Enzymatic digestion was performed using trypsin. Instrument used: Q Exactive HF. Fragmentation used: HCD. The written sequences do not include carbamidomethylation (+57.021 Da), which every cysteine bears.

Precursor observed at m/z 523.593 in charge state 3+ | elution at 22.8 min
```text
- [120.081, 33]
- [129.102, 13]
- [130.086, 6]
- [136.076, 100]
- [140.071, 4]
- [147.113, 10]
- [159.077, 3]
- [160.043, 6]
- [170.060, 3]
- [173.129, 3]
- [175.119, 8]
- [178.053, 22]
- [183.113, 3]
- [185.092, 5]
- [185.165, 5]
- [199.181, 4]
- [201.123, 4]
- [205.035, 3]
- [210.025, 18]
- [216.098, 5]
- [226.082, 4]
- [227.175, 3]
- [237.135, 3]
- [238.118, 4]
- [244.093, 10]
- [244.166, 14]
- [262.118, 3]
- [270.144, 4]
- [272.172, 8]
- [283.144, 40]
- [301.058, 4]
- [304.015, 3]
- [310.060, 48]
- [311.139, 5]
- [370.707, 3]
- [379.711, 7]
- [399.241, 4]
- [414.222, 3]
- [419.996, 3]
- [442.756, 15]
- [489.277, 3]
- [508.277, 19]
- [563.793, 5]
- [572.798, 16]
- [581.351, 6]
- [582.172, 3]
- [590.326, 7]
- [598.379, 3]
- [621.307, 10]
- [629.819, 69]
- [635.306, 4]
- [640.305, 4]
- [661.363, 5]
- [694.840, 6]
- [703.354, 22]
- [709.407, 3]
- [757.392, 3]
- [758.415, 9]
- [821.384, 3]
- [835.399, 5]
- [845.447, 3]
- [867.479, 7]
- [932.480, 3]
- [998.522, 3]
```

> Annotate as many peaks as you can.
175.119: y1
272.172: y2
598.379: y5
399.241: y7++
442.756: y8++
508.277: y9++
572.798: y10++
629.819: y11++
703.354: y12++
311.139: b2
581.351: y5-NH3
709.407: y6-NH3
867.479: y8-NH3
998.522: y9-NH3
563.793: y10-H2O++
621.307: y11-NH3++
694.840: y12-NH3++
283.144: a2
159.077: internal SA
216.098: internal NE-CO
226.082: internal NE-H2O
244.093: internal NE
262.118: internal FN
120.081: immonium F
136.076: immonium Y

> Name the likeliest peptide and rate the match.
#1 YFNEMSAQGLRPR, 99%
Probable second peptide in the scan: LSSPATLNSR [z=2] - b2 201.123, y4 489.277, y5 590.326, y6 661.363, y7 758.415, y8 845.447, y9 932.480